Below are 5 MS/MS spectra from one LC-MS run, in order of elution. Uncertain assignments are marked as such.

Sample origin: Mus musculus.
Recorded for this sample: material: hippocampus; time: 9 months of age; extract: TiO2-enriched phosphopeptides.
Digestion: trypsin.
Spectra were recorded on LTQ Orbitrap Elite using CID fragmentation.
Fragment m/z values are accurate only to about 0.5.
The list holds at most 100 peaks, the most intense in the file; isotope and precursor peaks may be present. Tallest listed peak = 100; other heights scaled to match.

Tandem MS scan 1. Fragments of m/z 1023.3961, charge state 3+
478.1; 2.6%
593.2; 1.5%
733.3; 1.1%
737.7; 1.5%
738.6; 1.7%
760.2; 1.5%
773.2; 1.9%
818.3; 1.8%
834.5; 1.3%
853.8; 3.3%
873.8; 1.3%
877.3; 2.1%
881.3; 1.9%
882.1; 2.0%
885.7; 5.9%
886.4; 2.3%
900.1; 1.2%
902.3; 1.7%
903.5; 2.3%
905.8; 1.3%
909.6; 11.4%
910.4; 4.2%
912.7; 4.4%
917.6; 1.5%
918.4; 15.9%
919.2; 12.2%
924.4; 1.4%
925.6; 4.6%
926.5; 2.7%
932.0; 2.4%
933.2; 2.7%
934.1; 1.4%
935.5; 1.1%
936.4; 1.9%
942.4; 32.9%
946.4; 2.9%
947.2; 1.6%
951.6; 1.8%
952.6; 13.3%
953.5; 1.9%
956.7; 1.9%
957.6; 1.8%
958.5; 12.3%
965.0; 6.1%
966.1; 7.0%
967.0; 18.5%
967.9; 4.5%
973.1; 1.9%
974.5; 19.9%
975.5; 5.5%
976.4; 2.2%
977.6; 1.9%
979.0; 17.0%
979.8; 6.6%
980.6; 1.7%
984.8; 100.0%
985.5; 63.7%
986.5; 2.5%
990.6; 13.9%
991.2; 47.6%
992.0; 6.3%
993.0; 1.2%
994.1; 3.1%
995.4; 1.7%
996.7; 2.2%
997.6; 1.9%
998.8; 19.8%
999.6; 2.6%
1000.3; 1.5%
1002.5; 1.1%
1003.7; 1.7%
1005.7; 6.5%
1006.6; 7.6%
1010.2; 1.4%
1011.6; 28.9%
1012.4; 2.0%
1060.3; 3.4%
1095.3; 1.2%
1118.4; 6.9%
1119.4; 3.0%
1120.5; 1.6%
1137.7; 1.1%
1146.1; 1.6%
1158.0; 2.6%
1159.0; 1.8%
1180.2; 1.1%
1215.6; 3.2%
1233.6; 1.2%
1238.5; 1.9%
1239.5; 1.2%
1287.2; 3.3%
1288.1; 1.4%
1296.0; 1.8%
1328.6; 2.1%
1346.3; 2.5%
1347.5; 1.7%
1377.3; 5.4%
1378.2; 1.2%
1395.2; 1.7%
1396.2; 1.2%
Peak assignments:
478.1,y4
1118.4,y10
1158.0,y20(2+)
1377.3,y24(2+)
942.4,y25(3+) +A
1011.6,b9
974.5,y26-H2O(3+)
967.0,b17-H2O(2+)
909.6,b16-H2O(2+) or y25-H3PO4(3+)
918.4,b16(2+) or y24(3+)
991.2,precursor-H3PO4(3+)
1012.4,b9+i
Best candidate: EDAPPEDKES(ph)ESEAKLDGETAS(ph)DSESR 0.65; EDAPPEDKESES(ph)EAKLDGETAS(ph)DSESR 0.15; EDAPPEDKES(ph)ESEAKLDGET(ph)ASDSESR 0.10
The fragments leave the site open.
Precursor neutral mass: 3067.166 Da

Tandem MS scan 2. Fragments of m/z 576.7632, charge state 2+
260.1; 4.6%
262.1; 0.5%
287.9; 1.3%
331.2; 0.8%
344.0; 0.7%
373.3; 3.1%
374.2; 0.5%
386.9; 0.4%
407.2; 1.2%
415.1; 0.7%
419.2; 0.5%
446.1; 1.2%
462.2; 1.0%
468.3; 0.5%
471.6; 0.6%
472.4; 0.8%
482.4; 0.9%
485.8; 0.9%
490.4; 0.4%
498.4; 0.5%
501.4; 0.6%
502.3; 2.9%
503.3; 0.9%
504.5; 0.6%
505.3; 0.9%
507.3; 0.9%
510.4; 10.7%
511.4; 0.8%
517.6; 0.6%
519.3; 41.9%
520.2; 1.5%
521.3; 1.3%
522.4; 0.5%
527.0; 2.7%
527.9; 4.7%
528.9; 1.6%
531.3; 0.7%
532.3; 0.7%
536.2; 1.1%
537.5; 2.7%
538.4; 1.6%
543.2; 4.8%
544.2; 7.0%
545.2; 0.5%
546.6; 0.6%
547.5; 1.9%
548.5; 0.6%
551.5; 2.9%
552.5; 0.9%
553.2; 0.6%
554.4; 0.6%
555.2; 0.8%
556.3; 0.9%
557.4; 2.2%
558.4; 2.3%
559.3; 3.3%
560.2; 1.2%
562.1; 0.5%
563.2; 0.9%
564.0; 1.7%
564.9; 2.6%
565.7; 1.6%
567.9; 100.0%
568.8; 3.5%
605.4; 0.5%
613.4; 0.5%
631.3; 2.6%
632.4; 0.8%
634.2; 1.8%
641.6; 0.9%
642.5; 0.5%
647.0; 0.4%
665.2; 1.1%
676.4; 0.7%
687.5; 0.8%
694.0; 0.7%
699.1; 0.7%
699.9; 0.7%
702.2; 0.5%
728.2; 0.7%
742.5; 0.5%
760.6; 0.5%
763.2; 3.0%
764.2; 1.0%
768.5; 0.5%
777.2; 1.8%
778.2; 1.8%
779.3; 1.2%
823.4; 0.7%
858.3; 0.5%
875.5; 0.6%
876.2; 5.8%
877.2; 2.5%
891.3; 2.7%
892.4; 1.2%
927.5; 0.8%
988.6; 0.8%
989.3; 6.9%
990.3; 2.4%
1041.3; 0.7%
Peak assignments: -
Best candidate: not identified
Precursor neutral mass: 1151.512 Da

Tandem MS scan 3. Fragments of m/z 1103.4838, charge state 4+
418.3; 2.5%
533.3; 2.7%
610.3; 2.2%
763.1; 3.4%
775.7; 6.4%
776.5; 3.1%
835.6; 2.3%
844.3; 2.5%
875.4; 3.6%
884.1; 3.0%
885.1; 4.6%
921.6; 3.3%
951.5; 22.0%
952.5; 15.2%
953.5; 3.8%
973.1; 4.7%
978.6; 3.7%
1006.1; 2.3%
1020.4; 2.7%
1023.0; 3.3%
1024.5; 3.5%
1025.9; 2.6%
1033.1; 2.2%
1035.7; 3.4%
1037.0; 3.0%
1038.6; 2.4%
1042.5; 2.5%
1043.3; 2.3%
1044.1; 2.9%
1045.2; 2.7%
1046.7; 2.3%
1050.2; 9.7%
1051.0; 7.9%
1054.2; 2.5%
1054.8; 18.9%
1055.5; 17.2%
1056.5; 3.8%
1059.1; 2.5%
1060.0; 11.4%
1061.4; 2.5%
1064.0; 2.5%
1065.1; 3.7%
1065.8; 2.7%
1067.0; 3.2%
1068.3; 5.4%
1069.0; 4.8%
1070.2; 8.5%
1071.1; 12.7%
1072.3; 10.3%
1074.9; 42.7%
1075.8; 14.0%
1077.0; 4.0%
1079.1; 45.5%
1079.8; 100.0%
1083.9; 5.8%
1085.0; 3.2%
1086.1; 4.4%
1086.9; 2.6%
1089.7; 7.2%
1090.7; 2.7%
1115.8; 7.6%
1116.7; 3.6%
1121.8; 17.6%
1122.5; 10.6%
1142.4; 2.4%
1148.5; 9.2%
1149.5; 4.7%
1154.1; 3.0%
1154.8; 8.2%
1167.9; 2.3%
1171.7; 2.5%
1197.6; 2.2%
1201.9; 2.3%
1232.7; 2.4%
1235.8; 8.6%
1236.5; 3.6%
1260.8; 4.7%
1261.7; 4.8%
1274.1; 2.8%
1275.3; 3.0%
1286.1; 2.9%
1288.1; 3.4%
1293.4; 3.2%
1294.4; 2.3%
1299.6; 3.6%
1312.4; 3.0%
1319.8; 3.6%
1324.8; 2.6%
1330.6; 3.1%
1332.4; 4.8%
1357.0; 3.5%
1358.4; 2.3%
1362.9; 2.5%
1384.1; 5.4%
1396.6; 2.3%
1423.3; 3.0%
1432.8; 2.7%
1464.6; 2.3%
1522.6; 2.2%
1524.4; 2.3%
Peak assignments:
418.3,y4
533.3,y5 +D
1042.5,y9
1235.8,y32(3+)
610.3,b6
951.5,b9 +PED
1060.0,b19(2+)
1274.1,b23-H3PO4(2+)
1054.8,y19-H2O(2+) or y19-NH3(2+)
1121.8,y30-H3PO4(3+) or y29(3+)
1079.1,precursor-H3PO4(4+)
952.5,b9+i
Best candidate: KDVPLGPEDPKEEDGSFDYS(ph)DEDNKPLQGSQTS(ph)LDGTIK 0.35; KDVPLGPEDPKEEDGSFDYS(ph)DEDNKPLQGSQT(ph)SLDGTIK 0.15; KDVPLGPEDPKEEDGS(ph)FDYSDEDNKPLQGSQTS(ph)LDGTIK 0.10; KDVPLGPEDPKEEDGSFDYS(ph)DEDNKPLQGS(ph)QTSLDGTIK 0.10
The fragments leave the site open.
Precursor neutral mass: 4409.906 Da

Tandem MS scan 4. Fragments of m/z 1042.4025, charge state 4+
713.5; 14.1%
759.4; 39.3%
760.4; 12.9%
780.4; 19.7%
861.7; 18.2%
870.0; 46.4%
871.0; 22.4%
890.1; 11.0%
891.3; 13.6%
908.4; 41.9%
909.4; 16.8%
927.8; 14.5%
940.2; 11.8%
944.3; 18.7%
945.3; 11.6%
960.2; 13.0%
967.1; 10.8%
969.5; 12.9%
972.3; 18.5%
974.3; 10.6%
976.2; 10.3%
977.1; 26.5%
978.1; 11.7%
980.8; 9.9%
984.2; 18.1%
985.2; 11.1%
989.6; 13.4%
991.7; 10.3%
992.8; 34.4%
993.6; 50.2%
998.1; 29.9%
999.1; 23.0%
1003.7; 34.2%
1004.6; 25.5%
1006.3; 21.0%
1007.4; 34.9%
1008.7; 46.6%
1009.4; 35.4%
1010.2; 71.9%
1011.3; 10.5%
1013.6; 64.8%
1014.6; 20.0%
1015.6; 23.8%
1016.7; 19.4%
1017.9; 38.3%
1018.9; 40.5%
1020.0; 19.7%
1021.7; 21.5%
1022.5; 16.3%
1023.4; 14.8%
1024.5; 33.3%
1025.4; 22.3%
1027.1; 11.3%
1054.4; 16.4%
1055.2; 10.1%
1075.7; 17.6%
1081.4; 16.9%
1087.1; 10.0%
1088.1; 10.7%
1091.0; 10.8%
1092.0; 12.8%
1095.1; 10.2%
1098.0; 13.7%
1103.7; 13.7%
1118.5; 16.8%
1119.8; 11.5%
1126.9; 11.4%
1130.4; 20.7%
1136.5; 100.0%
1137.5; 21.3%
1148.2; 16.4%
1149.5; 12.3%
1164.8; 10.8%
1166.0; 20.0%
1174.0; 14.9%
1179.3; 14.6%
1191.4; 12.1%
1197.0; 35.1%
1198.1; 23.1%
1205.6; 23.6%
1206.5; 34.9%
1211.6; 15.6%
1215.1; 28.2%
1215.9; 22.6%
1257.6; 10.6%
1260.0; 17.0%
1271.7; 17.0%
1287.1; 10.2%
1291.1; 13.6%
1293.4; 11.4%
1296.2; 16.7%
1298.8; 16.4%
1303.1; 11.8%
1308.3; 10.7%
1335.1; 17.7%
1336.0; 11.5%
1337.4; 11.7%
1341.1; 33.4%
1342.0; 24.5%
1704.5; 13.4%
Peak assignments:
780.4,y6
908.4,y7 +Q
1007.4,y8 +V
1136.5,y9 +E
870.0,y14(2+)
1215.1,b20(2+)
1341.1,b33(3+)
1118.5,y9-H2O
972.3,b8-H3PO4
974.3,b17-H3PO4(2+)
1166.0,b20-H3PO4(2+)
1017.9,precursor-H3PO4(4+)
909.4,y7+i
1137.5,y9+i
Best candidate: RC(cam)DVQEDS(ph)EGSETDDNKDST(ph)PFEDNEVQDEFLEK 0.20; RC(cam)DVQEDSEGS(ph)ETDDNKDST(ph)PFEDNEVQDEFLEK 0.20; RC(cam)DVQEDS(ph)EGS(ph)ETDDNKDSTPFEDNEVQDEFLEK 0.20; RC(cam)DVQEDS(ph)EGSETDDNKDS(ph)TPFEDNEVQDEFLEK 0.05
The fragments leave the site open.
Precursor neutral mass: 4165.581 Da

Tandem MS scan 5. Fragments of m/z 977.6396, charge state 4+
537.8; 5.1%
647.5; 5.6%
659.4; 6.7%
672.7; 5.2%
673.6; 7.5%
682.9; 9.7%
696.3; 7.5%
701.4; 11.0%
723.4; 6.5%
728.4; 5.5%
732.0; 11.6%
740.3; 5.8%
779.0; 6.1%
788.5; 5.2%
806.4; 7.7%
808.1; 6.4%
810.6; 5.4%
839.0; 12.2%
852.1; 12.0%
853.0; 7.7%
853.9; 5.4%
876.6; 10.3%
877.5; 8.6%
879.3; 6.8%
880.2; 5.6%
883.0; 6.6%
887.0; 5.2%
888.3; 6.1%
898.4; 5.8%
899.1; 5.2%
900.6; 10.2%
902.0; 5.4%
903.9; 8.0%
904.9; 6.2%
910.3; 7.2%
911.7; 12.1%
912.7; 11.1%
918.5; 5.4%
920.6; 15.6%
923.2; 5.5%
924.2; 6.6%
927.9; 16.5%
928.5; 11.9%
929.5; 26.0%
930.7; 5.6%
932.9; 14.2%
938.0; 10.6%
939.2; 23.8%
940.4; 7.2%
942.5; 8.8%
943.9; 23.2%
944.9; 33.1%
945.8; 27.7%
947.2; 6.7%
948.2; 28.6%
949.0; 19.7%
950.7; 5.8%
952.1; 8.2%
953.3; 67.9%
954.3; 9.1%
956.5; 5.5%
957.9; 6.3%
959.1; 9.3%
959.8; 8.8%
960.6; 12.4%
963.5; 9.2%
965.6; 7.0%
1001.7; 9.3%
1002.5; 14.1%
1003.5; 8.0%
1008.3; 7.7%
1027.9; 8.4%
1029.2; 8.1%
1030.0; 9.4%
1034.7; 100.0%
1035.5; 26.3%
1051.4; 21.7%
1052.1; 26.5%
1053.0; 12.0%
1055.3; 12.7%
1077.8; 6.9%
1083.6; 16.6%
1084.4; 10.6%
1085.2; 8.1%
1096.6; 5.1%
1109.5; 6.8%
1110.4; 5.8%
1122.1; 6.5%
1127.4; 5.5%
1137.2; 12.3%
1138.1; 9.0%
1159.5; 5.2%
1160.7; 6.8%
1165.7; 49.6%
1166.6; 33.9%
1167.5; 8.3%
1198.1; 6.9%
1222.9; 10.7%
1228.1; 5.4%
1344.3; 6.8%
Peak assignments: -
Best candidate: unassigned
Precursor neutral mass: 3906.529 Da